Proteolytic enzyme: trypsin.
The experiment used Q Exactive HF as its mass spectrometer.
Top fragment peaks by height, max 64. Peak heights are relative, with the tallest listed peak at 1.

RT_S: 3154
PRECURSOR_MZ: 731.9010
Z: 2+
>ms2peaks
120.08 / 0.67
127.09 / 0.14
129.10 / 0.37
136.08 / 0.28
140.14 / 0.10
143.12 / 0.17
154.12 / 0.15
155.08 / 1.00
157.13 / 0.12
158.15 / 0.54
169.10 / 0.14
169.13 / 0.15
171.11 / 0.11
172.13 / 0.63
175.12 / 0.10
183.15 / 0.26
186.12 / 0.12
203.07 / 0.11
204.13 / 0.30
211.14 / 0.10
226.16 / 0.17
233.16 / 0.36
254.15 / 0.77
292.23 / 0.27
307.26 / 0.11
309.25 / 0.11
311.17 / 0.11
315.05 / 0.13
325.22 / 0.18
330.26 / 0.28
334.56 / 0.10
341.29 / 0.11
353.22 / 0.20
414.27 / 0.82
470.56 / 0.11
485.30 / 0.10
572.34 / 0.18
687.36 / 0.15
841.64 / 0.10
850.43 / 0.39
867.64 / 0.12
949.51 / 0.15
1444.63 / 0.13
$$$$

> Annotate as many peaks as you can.
204.13 is y2+ | 414.27 is y4+ | 485.30 is y5+ | 572.34 is y6+ | 687.36 is y7+ | 850.43 is y8+ | 949.51 is y9+ | 129.10 is y1-H2O+ | 186.12 is y2-H2O+ | 233.16 is a2+ | 254.15 is internal PGV | 353.22 is internal PGVV | 120.08 is Imm-F | 136.08 is Imm-Y

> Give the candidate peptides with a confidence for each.
FIPGVVYDSAPIGK
P(correct): 99%

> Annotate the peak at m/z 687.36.
The ion y7+ accounts for m/z 687.36: the last 7 residues (DSAPIGK), charge 1+.